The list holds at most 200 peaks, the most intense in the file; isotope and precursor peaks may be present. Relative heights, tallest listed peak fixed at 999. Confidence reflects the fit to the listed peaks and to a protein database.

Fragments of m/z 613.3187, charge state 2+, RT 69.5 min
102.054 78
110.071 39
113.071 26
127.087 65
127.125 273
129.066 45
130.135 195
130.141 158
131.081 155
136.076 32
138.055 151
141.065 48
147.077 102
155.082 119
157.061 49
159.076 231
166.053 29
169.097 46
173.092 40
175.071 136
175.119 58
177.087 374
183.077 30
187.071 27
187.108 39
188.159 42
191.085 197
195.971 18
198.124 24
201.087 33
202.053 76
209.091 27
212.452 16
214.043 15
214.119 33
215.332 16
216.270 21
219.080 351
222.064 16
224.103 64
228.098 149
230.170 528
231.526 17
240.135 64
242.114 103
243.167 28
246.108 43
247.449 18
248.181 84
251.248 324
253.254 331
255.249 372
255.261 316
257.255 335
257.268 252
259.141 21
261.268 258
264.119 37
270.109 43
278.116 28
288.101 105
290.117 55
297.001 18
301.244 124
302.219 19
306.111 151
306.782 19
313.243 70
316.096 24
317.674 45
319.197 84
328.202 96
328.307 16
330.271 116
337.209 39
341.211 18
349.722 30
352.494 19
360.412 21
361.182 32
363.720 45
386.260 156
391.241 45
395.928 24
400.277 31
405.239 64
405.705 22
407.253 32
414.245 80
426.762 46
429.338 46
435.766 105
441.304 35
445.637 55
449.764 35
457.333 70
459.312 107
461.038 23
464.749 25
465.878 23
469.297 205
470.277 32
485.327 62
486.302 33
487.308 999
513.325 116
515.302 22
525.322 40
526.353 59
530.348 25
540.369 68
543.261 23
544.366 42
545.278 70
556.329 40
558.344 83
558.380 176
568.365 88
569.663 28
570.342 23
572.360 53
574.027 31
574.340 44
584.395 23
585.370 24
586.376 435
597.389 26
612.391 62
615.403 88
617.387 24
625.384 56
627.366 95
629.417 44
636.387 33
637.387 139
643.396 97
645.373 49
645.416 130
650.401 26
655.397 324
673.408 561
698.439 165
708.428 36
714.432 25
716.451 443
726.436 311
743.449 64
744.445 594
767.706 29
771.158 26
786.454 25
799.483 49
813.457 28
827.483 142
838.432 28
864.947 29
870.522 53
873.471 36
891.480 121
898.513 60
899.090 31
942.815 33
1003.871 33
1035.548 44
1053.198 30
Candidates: {"EK[TMT6plex]VSAM[Oxidation]ASSA": "99%"}
Modifications: a TMT 6/10/11-plex tag on K2 and oxidation on M6; Chemical formula: C47[13C]4H89N12[15N]O19S; Calculated monoisotopic mass: 1224.6223 Da; Error: +0.5 ppm; Bonds covered: 7 of 9; Protein match: ZP domain-containing protein (MGAL_10B089244, A0A8B6GJD2); Taxon: Mytilus galloprovincialis
Marked peaks: 177.087 y2, 264.119 y3, 487.308 b2, 586.376 b3, 673.408 b4, 744.445 b5, 891.480 b6, 159.076 y2-H2O, 246.108 y3-H2O, 469.297 b2-H2O, 470.277 b2-NH3, 568.365 b3-H2O, 655.397 b4-H2O, 726.436 b5-H2O, 363.720 b5-H2O^2+, 827.483 b6-CH4SO, 873.471 b6-H2O, 102.054 a1, 459.312 a2, 558.380 a3, 645.416 a4, 716.451 a5, 288.101 internal-SAM[Oxidation]-H2O, 290.117 internal-AM[Oxidation]A, 306.111 internal-SAM[Oxidation], 526.353 internal-K[TMT6plex]VS-H2O, 544.366 internal-K[TMT6plex]VS, 615.403 internal-K[TMT6plex]VSA, 230.170 cleaved tag, 127.125 reporter, 130.135 reporter, 130.141 reporter

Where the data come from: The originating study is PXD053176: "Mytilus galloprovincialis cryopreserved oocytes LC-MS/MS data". organism=Mytilus galloprovincialis. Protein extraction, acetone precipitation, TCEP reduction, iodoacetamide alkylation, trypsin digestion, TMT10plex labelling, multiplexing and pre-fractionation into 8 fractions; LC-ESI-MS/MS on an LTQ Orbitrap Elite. Sample conditions: material: oocytes; multiplexed conditions: seawater control, DMSO 1.5 M, ethylene glycol 1.5 M, each cryoprotectant with flash freezing or monitored slow freezing; fraction: 8. The protease here was trypsin. Acquisition instrument: LTQ Orbitrap Elite.